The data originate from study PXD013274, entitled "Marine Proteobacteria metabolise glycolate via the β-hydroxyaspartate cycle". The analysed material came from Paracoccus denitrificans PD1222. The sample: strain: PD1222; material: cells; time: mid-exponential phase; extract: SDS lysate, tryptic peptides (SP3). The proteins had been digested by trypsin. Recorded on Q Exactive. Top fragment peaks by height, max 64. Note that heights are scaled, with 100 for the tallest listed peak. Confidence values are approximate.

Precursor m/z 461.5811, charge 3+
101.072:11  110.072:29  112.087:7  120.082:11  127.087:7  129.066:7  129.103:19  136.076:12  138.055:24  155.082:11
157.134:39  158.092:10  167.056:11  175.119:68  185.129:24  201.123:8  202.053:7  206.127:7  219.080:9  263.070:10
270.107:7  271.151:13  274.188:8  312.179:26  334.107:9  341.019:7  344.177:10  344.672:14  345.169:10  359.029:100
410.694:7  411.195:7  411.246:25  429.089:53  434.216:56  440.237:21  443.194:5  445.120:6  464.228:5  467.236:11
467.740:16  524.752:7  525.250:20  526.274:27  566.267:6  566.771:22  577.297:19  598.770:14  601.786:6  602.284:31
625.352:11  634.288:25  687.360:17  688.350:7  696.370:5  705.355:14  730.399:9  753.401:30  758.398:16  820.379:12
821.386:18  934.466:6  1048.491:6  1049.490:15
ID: NRYPVGAVDHVR (prob. 0.99)
Modifications: none | Molecular formula: C60H95N21O17 | Precursor error: -0.0 ppm | Explained intensity: 31% | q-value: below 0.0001 | From protein: Uracil-DNA glycosylase-like domain-containing protein (Pden_2582, A1B575) | Precursor neutral mass: 1381.721 Da
Fragment assignments: y1 at 175.119 | b3 at 434.216 | y7 at 753.401 | imm(H) at 110.072 | y4 at 526.274 | y3 at 411.246 | b6 at 687.360 | b7 at 758.398 | b2 at 271.151 | imm(Y) at 136.076 | y1-NH3 at 158.092 | a7 at 730.399 | y2 at 274.188 | imm(R-NH3) at 112.087 | y3^2 at 206.127
Likely also present: IAM(ox)DLDQHQHR (3+, m/z 460.55): b2 at 185.129 | y2 at 312.179 | y3 at 440.237 | y4 at 577.297 | y5 at 705.355 | y6 at 820.379 | y8 at 1048.491